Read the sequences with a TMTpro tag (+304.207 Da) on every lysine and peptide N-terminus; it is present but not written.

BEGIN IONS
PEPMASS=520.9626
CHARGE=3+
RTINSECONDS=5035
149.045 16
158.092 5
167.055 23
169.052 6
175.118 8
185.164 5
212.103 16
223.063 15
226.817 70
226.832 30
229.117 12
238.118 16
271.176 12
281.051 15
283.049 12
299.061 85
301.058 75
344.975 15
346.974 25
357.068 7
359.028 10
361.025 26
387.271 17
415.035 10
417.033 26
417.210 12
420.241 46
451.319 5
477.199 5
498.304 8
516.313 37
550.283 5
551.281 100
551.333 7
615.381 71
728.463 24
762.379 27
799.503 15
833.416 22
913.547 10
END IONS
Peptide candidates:
* DMPNALVEVLR | very high
Modifications: only the fixed ones
Theoretical neutral mass: 1559.8666 Da
Precursor mass error: -0.4 ppm
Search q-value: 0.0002
Order taken from the database: V9-L10
Fragment ions: y1-NH3 = 158.092, y1 = 175.118, int(PN) = 212.103, int(VE) = 229.117, y2-NH3 = 271.176, y3 = 387.271, b1 = 420.241, y4-H2O = 498.304, y4 = 516.313, b2 = 551.281, y5 = 615.381, y6 = 728.463, b4 = 762.379, y7 = 799.503, b5 = 833.416, y8 = 913.547

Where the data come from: Cleavage enzyme: trypsin. MS/MS acquired on Orbitrap Fusion Lumos.